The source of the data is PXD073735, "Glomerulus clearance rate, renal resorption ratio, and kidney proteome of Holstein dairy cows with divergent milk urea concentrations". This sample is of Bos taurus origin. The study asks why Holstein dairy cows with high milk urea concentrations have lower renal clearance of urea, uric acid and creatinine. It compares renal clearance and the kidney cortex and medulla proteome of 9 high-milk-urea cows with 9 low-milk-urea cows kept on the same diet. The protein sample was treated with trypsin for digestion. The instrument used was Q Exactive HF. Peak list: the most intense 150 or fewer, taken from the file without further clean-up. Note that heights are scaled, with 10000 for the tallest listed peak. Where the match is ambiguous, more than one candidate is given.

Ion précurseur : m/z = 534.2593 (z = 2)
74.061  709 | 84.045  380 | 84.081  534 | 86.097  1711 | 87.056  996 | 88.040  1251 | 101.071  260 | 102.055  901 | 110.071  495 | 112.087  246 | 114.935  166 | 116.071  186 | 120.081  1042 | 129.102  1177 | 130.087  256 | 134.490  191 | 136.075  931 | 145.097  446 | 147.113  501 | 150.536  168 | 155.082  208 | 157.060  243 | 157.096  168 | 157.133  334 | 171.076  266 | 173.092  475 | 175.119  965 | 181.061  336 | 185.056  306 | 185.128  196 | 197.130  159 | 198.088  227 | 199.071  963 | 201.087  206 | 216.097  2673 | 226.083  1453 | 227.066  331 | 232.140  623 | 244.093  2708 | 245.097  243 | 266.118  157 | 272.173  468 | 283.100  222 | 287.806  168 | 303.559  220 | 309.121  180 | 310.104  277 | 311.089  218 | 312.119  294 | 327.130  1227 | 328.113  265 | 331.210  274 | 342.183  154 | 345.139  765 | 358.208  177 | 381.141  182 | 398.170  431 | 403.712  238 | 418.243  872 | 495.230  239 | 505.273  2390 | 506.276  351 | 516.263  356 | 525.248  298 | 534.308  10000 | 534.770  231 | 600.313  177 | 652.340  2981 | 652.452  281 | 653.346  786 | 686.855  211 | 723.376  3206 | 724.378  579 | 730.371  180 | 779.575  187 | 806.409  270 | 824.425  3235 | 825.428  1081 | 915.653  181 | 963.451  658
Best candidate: NETAFSSVGR - firm
Modifications: none; Formula: C44H70N14O17; Calculated mass: 1066.5043 Da; Backbone bonds with an ion: 8 of 9; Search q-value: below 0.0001; From protein: Translation initiation factor IF-3, mitochondrial (MTIF3, Q32KZ1); Organism: Bos taurus; Neutral mass: 1066.504 Da; Order taken from the database: N1-E2
Ions assigned:
  175.12 y1
  232.14 y2
  331.21 y3
  418.24 y4
  505.27 y5
  652.34 y6
  723.38 y7
  824.43 y8
  244.09 b2
  345.14 b3
  806.41 y8-18
  403.71 y8-18^2
  226.08 b2-18
  227.07 b2-17
  327.13 b3-18
  328.11 b3-17
  398.17 b4-18
  87.06 a1
  216.10 a2
  525.25 parent-18^2
  129.10 VG-28 internal
  145.10 TA-28 internal
  155.08 TA-18 internal
  157.10 VG internal
  173.09 TA internal
  74.06 immonium T
  84.05 immonium E-18
  102.06 immonium E
  112.09 immonium R-17
  120.08 immonium F
  245.10 b2 iso1
  506.28 y5 iso1
  653.35 y6 iso1
  724.38 y7 iso1
  825.43 y8 iso1